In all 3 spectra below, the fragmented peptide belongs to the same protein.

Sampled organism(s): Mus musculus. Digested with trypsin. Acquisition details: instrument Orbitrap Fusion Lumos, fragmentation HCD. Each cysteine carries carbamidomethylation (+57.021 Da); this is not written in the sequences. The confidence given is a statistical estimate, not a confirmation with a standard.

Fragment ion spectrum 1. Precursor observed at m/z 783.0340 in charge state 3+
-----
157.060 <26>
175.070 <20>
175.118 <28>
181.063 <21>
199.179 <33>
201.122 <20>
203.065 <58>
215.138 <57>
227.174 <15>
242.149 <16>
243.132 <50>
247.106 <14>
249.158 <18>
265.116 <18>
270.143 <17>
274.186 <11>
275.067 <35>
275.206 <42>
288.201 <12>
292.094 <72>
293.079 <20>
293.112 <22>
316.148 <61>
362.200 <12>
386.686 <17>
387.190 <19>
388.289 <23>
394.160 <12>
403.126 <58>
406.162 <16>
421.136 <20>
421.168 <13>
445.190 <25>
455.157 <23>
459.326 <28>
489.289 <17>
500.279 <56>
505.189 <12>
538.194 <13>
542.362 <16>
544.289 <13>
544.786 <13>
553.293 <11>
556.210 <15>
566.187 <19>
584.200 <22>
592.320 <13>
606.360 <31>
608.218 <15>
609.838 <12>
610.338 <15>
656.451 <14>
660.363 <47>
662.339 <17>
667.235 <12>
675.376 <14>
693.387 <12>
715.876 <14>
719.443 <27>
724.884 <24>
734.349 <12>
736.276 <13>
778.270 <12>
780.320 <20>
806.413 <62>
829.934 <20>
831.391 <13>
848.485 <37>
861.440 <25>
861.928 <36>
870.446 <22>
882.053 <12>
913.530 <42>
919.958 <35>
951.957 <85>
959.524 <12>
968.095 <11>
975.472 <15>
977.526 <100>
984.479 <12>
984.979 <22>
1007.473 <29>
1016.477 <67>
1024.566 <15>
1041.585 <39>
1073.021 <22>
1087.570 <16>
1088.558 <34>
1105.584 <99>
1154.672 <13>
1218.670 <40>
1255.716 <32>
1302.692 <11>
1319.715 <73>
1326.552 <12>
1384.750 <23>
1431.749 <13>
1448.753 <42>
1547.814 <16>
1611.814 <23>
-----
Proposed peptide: SDLEM[+31.9898]QYETLQEELM[+15.9949]ALKK 90%
Marked peaks: 977.526 y8, 1105.584 y9, 951.957 y15++, 1319.715 y11, 292.094 internal-M[+31.9898]Q, 1016.477 y16++, 806.413 y13++, 316.148 b3, 203.065 b2, 403.126 internal-EM[+31.9898]Q-H2O, 215.138 internal-TL, 243.132 internal-LE, 660.363 y11++, 1448.753 y12, 913.530 y8-CH4SO, 275.206 y2, 1218.670 y10, 1041.585 y9-CH4SO, 848.485 y7, 861.928 y14-NH3++, 919.958 y15-CH4SO++, 275.067 internal-EM[+31.9898]-H2O, 1088.558 y9-NH3, 1255.716 y11-CH4SO, 606.360 y5, 1007.473 y16-H2O++, 459.326 y4, 719.443 y6, 445.190 b4, 861.440 y14-H2O++, 724.884 y12++, 1611.814 y13, 1384.750 y12-CH4SO, 388.289 y3, 455.157 internal-M[+31.9898]QY, 293.112 internal-YE, 870.446 y14++, 984.979 y16-CH4SO++ 13C, 584.200 internal-EM[+31.9898]QY, 1073.021 y17++, 175.070 a2, 293.079 internal-EM[+31.9898], 421.136 internal-EM[+31.9898]Q, 265.116 internal-YE-CO, 542.362 y5-CH4SO, 1087.570 y9-H2O, 1547.814 y13-CH4SO, 406.162 internal-LEM[+31.9898], 242.149 internal-LQ, 608.218 b5, 610.338 y10++ 13C, 715.876 y12-H2O++, 736.276 b6, 544.786 y9-NH3++, 421.168 internal-QYE, 544.289 y9-H2O++, 1154.672 y10-CH4SO, 609.838 y10++, 984.479 y16-CH4SO++, 394.160 internal-YET, 959.524 y8-H2O, 1302.692 y11-NH3, 553.293 y9++

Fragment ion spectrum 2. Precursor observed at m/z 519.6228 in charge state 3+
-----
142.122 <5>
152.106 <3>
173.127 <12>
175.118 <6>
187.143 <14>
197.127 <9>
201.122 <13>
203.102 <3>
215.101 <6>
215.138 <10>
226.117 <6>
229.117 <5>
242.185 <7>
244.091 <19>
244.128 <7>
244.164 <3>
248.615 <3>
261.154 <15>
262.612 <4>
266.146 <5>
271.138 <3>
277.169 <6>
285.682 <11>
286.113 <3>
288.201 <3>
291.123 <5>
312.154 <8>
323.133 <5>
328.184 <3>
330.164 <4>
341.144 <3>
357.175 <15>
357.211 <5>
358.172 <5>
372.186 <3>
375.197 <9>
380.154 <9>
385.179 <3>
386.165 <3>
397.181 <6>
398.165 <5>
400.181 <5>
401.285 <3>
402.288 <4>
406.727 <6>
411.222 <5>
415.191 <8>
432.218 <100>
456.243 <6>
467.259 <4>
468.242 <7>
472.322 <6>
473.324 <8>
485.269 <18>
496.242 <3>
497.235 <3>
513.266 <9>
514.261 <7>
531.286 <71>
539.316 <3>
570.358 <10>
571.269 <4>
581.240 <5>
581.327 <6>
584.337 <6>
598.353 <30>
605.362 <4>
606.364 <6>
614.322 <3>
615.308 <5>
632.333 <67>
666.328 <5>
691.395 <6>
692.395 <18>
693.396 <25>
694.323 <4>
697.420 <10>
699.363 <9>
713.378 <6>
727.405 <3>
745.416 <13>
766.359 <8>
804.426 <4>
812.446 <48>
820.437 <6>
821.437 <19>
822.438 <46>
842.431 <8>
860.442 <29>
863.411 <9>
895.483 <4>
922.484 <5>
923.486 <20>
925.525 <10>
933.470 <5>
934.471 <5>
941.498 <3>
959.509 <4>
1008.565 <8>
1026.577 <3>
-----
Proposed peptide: LKDQIVDLTVGNNK 99%
Marked peaks: 432.218 y4, 531.286 y5, 632.333 y6, 812.446 b7, 598.353 b5, 860.442 y8, 244.091 internal-DQ, 485.269 b4, 357.175 internal-DQI, 261.154 y2, 187.143 internal-LT-CO, 201.122 internal-TV, 745.416 y7, 173.127 internal-TV-CO, 697.420 b6, 215.138 internal-LT, 925.525 b8, 570.358 a5, 197.127 internal-LT-H2O, 375.197 y3, 1008.565 b9-H2O, 842.431 y8-H2O, 415.191 y4-NH3, 312.154 internal-DLT-H2O, 468.242 b4-NH3, 244.128 y2-NH3, 242.185 b2, 514.261 y5-NH3, 456.243 internal-DQIV, 406.727 b7++, 713.378 y13-H2O++, 581.327 b5-NH3, 215.101 internal-VD, 358.172 y3-NH3, 266.146 y5++, 615.308 y6-NH3, 357.211 b3, 229.117 internal-DL, 330.164 internal-DLT, 959.509 y9, 467.259 b4-H2O, 941.498 y9-H2O, 727.405 y7-H2O, 385.179 internal-VGNN, 1026.577 b9, 372.186 internal-KDQ, 614.322 y6-H2O, 328.184 internal-IVD, 271.138 internal-VGN, 286.113 internal-GNN

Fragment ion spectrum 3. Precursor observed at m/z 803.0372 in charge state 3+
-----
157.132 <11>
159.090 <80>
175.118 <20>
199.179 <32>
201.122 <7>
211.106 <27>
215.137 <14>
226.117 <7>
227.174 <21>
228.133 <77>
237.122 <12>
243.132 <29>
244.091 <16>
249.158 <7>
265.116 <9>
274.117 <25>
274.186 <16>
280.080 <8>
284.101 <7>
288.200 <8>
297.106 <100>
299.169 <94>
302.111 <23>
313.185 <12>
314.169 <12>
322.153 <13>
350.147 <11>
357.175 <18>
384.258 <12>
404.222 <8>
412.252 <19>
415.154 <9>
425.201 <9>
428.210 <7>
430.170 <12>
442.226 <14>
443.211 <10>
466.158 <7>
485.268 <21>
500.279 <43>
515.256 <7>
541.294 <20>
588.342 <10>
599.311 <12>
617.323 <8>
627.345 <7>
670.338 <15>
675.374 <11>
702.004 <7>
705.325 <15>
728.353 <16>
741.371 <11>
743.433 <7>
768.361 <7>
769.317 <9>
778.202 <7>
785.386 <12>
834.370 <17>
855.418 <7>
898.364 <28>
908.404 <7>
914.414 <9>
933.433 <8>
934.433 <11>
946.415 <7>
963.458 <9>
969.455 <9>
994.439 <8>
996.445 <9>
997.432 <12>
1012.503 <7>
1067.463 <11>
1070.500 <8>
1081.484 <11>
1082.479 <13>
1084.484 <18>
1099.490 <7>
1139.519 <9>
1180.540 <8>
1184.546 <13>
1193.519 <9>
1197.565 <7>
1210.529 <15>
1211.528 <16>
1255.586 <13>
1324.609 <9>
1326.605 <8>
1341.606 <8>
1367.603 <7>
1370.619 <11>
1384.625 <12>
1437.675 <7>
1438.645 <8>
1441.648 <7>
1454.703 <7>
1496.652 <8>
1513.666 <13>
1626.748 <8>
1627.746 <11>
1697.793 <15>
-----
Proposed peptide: VQALEEANNDLENKIQDWYD 99%
Marked peaks: 297.106 y2, 299.169 b3, 159.090 Imm-W, 228.133 b2, 211.106 b2-NH3, 485.268 internal-LENK, 541.294 b5, 412.252 b4, 1084.484 b10, 357.175 internal-LEN, 1211.528 y9 13C, 1210.529 y9, 670.338 b6, 442.226 internal-QALE, 1082.479 y8 13C, 314.169 internal-ALE, 430.170 internal-QDW, 313.185 internal-QAL, 384.258 a4, 1067.463 b10-NH3, 741.371 b7, 1081.484 y8, 443.211 internal-ALEE, 969.455 b9, 415.154 internal-ANND, 1326.605 b12, 1438.645 y11, 1180.540 b11-NH3, 855.418 b8, 1197.565 b11

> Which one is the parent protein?
Keratin, type I cytoskeletal 9 (KRT9, P35527, Homo sapiens).

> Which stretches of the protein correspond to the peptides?
VQALEEANNDLENKIQDWYD (171-190), LKDQIVDLTVGNNK (211-224), SDLEMQYETLQEELMALKK (272-290).

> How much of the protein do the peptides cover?
53 of 623 residues covered (9%).